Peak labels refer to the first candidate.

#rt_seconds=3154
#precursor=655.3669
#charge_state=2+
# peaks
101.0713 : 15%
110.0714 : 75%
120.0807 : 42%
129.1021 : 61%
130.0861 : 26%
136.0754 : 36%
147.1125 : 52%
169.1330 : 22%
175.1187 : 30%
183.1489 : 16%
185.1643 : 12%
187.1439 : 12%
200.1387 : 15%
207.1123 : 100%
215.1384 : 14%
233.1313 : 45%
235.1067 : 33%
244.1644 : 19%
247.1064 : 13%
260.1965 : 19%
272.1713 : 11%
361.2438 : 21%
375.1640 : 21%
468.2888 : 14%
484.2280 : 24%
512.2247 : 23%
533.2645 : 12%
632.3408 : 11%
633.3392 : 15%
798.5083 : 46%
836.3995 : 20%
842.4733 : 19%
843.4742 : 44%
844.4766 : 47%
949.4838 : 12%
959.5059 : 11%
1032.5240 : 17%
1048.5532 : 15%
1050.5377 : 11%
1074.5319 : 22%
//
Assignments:
147.1125  y1
260.1965  y2
361.2438  y3
798.5083  y7
468.2888  y8^2
247.1064  b2
375.1640  b3
512.2247  b4
836.3995  b7
949.4838  b8
1050.5377  b9
129.1021  y1-H2O
130.0861  y1-NH3
1032.5240  b9-H2O
484.2280  a4
101.0713  Q immonium
110.0714  H immonium
136.0754  Y immonium
Interpretation: [+26.0157]-YGQHPNIITLK
Reliability: 80%

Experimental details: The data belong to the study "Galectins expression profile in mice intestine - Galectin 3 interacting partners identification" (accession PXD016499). The sample was obtained from Mus musculus. Conditions of this sample: strain: C57BL/6; material: jejunum enterocytes. Proteins were digested with trypsin. Fragmentation | HCD.